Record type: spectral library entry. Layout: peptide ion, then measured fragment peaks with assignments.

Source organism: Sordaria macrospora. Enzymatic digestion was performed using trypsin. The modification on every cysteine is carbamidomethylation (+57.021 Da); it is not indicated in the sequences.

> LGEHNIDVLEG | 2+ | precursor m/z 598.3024
83.149 | 2%; 83.199 | 1%; 84.045 | 15% imm(E-H2O); 86.097 | 88% imm(L/I)
87.164 | 1%; 94.420 | 1%; 100.467 | 1%; 102.055 | 22% imm(E)
110.071 | 5% imm(H); 120.081 | 2%; 126.496 | 2%; 185.165 | 3% VL-CO internal
187.071 | 88% y2-H2O+; 196.883 | 5%; 205.082 | 14% y2+; 213.159 | 4% VL internal
215.139 | 10% LE-CO internal; 224.611 | 1%; 243.134 | 23% LE internal; 245.845 | 1%
252.110 | 3% HN internal; 300.153 | 1% b3+; 301.783 | 2%; 318.166 | 2% y3+
326.597 | 1%; 390.186 | 9% b7++; 393.783 | 1%; 424.219 | 2%
425.722 | 4%; 437.210 | 4% b4+; 438.176 | 2% GEHN internal; 439.722 | 2% b8++
480.220 | 5% HNID internal; 534.230 | 3% b5-NH3+; 551.260 | 15% b5+; 636.340 | 6%
647.309 | 3% b6-NH3+; 664.343 | 13% b6+; 666.281 | 8%; 692.364 | 2%
718.374 | 2%; 761.351 | 4% b7-H2O+; 762.340 | 3% b7-NH3+; 765.351 | 19%
779.370 | 48% b7+; 850.436 | 14% a8+; 860.422 | 4% b8-H2O+; 861.413 | 12% b8-NH3+
878.438 | 100% b8+; 879.423 | 3% y8-NH3+; 908.413 | 2%; 963.522 | 4% a9+
991.301 | 2%; 991.514 | 24% b9+; 1176.670 | 2%
Reliability: 99%

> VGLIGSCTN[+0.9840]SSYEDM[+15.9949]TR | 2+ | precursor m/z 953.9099
138.055 | 9%; 157.098 | 6% b2+; 163.060 | 4%; 168.066 | 4%
175.119 | 8% y1+; 196.548 | 5%; 199.181 | 13%; 204.087 | 12%
225.160 | 23%; 258.145 | 4% IGS internal; 270.181 | 100% b3+; 272.125 | 4%
276.167 | 4% y2+; 287.080 | 4%; 299.208 | 4%; 327.203 | 9%
341.218 | 4% GLIG internal; 355.270 | 30% a4+; 358.212 | 6%; 359.206 | 7% y3-CH4SO+
383.266 | 4% b4+; 412.292 | 8%; 423.202 | 14% y3+; 474.229 | 4% y4-CH4SO+
538.228 | 10% y4+; 667.274 | 13% y5+; 766.346 | 4%; 819.824 | 6%
830.331 | 6% y6+; 853.365 | 12% y7-CH4SO+; 917.370 | 21% y7+; 930.529 | 14%
936.439 | 5%; 940.398 | 22% y8-CH4SO+; 1004.397 | 42% y8+; 1055.415 | 11%
1056.445 | 15%; 1102.415 | 4% y9-NH3+; 1119.428 | 54% y9+; 1156.466 | 19%
1220.458 | 15% y10+; 1221.477 | 34%; 1257.619 | 6%; 1304.676 | 6%
1305.669 | 13%; 1316.493 | 15%; 1320.690 | 6%; 1380.497 | 24% y11+
1404.551 | 19%; 1419.769 | 4%; 1443.548 | 6%; 1460.563 | 36% y13-CH4SO+
1461.566 | 65%; 1462.532 | 4%; 1467.540 | 16% y12+; 1468.543 | 23% y12+ iso1
1491.699 | 4%; 1507.536 | 12% y13-NH3+; 1524.564 | 64% y13+; 1525.567 | 94% y13+ iso1
1526.526 | 11%; 1555.689 | 4%; 1556.680 | 5%; 1638.628 | 10%
Reliability: 99%

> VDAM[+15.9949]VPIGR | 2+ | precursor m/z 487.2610
70.064 | 33% imm(P); 72.081 | 54% imm(V); 84.045 | 4%; 84.081 | 11%
86.097 | 90% imm(L/I); 87.055 | 5%; 101.071 | 10%; 120.081 | 4%
126.462 | 4%; 129.102 | 22%; 130.086 | 4%; 136.075 | 9%
147.113 | 9%; 170.092 | 5%; 173.092 | 4%; 175.118 | 14% y1+
181.060 | 28%; 183.113 | 5%; 185.165 | 31%; 187.108 | 14% a2+
197.109 | 6%; 198.087 | 9%; 212.103 | 11%; 213.159 | 5%
215.102 | 25% b2+; 219.080 | 18% AM[+15.9949] internal; 219.116 | 7%; 221.091 | 7%
225.098 | 4%; 228.133 | 11%; 243.108 | 9%; 245.057 | 6%
255.146 | 9%; 262.085 | 34%; 272.171 | 11%; 286.139 | 14% b3+
309.155 | 5%; 323.172 | 5%; 334.106 | 14% DAM[+15.9949] internal; 337.186 | 11%
361.155 | 4%; 369.174 | 4% b4-CH4SO+; 375.239 | 4%; 385.254 | 14%
398.748 | 8%; 415.164 | 4% b4-H2O+; 425.248 | 5% y4-NH3+; 433.174 | 11% b4+
442.276 | 100% y4+; 455.260 | 4% precursor-CH4SO++; 514.299 | 26%; 541.347 | 36% y5+
571.356 | 10%; 613.370 | 52%; 618.338 | 18%; 688.384 | 4% y6+
695.412 | 7%; 699.426 | 5%; 712.436 | 38%; 759.409 | 12% y7+
761.391 | 20%; 796.490 | 17%; 810.436 | 7%; 874.443 | 10% y8+
Reliability: 99%

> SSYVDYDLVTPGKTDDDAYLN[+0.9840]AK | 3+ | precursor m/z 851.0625
186.124 | 3% GK internal; 201.123 | 5% y2-NH3+; 218.150 | 20% y2+; 223.107 | 5% SY-CO internal
229.119 | 5% DL internal; 235.144 | 14% YV-CO internal; 244.166 | 4%; 251.104 | 6% SY internal
263.139 | 4% YV internal; 279.097 | 4% DY internal; 283.177 | 6% PGK internal; 320.124 | 39% b3-H2O+
333.177 | 10% y3+; 338.135 | 17% b3+; 378.166 | 7% YVD internal; 392.181 | 6% YDL internal
394.124 | 19% DYD internal; 431.189 | 3%; 437.205 | 4% b4+; 446.263 | 5% y4+
493.193 | 4% VDYD internal; 507.210 | 14% DYDL internal; 578.280 | 5%; 606.276 | 12%
609.323 | 4% y5+; 613.245 | 7%; 680.364 | 10% y6+; 705.336 | 6%
707.326 | 6%; 755.859 | 6%; 766.378 | 4%; 795.396 | 7% y7+
830.362 | 6%; 856.405 | 8%; 861.934 | 7%; 872.374 | 5%
910.427 | 5% y8+; 963.405 | 5% b18-NH3++; 972.428 | 4%; 1025.437 | 8% y9+
1030.440 | 4%; 1043.470 | 7%; 1049.482 | 4% y19-NH3++; 1051.498 | 4%
1058.000 | 8% y19++; 1058.492 | 32%; 1076.480 | 8%; 1108.028 | 17%
1108.502 | 4%; 1115.516 | 7%; 1126.493 | 18% y10+; 1189.574 | 5%
1191.514 | 16%; 1216.521 | 6%; 1292.570 | 6%; 1311.599 | 9% y12+
1390.640 | 6% y13-H2O+; 1391.625 | 6% y13-NH3+; 1408.659 | 100% y13+; 1509.708 | 52% y14+
1608.754 | 8% y15+; 1609.804 | 6%; 1836.893 | 11% y17+; 1999.942 | 25% y18+
Reliability: 99%